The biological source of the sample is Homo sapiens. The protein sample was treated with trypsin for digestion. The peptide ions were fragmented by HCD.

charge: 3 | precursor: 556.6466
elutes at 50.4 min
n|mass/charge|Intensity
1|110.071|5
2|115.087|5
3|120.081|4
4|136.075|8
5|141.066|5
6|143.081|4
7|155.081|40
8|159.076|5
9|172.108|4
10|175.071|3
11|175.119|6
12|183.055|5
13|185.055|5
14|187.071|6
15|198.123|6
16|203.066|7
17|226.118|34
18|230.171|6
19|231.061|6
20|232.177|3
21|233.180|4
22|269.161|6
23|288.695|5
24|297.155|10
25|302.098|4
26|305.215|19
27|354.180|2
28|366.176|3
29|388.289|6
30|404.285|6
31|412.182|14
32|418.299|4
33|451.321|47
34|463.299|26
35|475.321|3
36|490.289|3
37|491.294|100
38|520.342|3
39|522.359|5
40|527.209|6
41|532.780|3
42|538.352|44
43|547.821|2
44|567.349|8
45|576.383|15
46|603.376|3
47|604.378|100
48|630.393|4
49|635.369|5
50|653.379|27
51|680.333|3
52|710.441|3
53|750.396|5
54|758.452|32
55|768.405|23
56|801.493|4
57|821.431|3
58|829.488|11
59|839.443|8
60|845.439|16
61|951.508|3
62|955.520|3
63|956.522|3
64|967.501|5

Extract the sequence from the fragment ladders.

Charge 3+ and m/z 556.6466 put the neutral mass of the precursor at 1666.918 Da.

y-ion ladder, read starting at the C-terminus, from H2O plus a proton (19.018):
y1 451.321: +432.303 = K(+304.21)
y2 538.352: +87.031 = S
y3 653.379: +115.027 = D
y4 768.405: +115.026 = D
y5 839.443: +71.038 = A
y 967.501: +128.058 = maybe Q, or A + G; order not shown
How far from the last y ion to MH+? 700.42 = residues not identified by this step

Take a proton (1.007) as the start and read the b series from the N-terminus:
b1 491.294: +490.287 = W with the terminal +304.21
b2 604.378: +113.084 = L/I
b4 758.452: +154.074 = maybe G + P; order not shown
b5 829.488: +71.036 = A

From b 604.378, y 967.501 and the neutral mass: 97.05 = P
From b 758.452, y 967.501 and the neutral mass: 57.02 = G

The matching peptide is [TMTpro]-WIPGAADDSK[TMTpro]; 1666.918 Da is its calculated mass. Telling L from I takes more than these masses.

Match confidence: secure, 99%
Ions assigned: 115.087 = internal AA-CO; 143.081 = internal AA; 155.081 = internal PG; 159.076 = internal AD-CO; 175.071 = internal DS-CO; 185.055 = internal DS-H2O; 187.071 = internal AD; 203.066 = internal DS; 226.118 = internal PGA; 231.061 = internal DD; 297.155 = internal PGAA; 302.098 = internal ADD; 305.215 = intact tag; 412.182 = internal PGAAD; 451.321 = y1; 463.299 = a1; 491.294 = b1; 520.342 = y2-H2O; 527.209 = internal PGAADD; 532.780 = y8++; 538.352 = y2; 576.383 = a2; 604.378 = b2; 635.369 = y3-H2O; 653.379 = y3; 750.396 = y4-H2O; 758.452 = b4; 768.405 = y4; 801.493 = a5; 821.431 = y5-H2O; 829.488 = b5; 839.443 = y5; 967.501 = y7